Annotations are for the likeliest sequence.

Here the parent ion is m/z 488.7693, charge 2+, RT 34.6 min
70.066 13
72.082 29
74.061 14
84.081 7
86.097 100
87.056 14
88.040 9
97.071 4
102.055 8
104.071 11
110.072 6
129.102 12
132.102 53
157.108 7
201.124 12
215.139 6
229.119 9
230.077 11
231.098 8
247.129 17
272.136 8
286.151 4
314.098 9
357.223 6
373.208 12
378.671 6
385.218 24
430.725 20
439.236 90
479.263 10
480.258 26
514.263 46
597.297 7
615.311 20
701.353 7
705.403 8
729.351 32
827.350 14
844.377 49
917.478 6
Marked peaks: 72.082 is Imm-V, 480.258 is precursor-NH3^2+, 87.056 is Imm-N, 373.208 is b6^2+, 88.040 is Imm-D, 705.403 is y6, 272.136 is b2, 286.151 is b5-H2O^2+
Potential peptides:
  RDFVARNV - 0.85
Modified residues: none
Monoisotopic mass: 975.5250 Da
Error: -1.0 ppm
Intensity explained: 15%
Cleavages seen: 2 of 7
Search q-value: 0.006
Protein match: Retrotransposon-derived protein PEG10 (PEG10, Q86TG7)
Position in protein: 559-566
Species: Homo sapiens
Observed mass: 975.524 Da
Order not fixed by the main ion series: R1-D2, F3-R6, N7-V8

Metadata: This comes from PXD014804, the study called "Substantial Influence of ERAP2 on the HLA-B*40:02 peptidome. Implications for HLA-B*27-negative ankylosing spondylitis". The sample was taken from Homo sapiens. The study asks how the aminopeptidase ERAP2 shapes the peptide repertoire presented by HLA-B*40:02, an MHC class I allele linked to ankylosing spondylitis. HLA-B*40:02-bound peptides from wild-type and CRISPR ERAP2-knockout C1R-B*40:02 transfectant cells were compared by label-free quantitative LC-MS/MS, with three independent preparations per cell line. Recorded for this sample: strain: HMy2.C1R transfected with HLA-B*40:02; material: B lymphoblastoid cells; extract: HLA class I-bound peptides (W6/32 immunoaffinity, acid elution). The peptides were not produced by a protease digestion step. Fragment spectra were generated by HCD and measured on Q Exactive.